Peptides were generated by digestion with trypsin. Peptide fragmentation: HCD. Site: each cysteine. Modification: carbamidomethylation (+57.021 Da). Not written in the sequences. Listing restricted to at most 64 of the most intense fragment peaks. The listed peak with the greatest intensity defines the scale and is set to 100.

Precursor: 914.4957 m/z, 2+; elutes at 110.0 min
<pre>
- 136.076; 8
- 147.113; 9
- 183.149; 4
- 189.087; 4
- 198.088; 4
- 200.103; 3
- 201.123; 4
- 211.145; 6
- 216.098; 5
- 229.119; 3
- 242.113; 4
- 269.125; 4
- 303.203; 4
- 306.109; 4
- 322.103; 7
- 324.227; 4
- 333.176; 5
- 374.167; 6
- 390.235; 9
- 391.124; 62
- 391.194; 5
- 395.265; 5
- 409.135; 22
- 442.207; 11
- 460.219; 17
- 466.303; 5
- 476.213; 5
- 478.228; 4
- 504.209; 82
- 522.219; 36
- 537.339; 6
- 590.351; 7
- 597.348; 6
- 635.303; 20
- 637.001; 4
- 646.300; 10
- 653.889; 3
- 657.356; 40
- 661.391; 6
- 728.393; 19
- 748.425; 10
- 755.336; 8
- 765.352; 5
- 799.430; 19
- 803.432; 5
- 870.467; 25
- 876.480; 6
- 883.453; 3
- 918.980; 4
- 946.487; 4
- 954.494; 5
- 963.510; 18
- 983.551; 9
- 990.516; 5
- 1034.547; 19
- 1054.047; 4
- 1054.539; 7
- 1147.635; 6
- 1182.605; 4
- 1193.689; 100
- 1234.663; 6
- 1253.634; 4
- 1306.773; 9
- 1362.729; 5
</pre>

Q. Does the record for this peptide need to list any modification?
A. Yes, the peptide is modified: carbamylation on the N-terminus.

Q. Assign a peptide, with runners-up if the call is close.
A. [+43.0058]-DYSLLPLLAAAPQVGEK [almost certain, 99%]

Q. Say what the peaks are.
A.
  136.076 imm Y
  147.113 y1
  183.149 internal LP-CO
  201.123 internal SL
  211.145 internal LP
  322.103 b2
  324.227 internal LLP
  333.176 y3
  391.124 b3-H2O
  395.265 internal PLLA
  409.135 b3
  466.303 internal PLLAA
  504.209 b4-H2O
  522.219 b4
  537.339 internal PLLAAA
  597.348 y12 2+
  635.303 b5
  653.889 y13 2+
  657.356 y6
  728.393 y7
  799.430 y8
  870.467 y9
  983.551 y10
  1193.689 y12
  1306.773 y13

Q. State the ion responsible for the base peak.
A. It is y12 at m/z 1193.689: the last 12 residues (PLLAAAPQVGEK), charge 1+.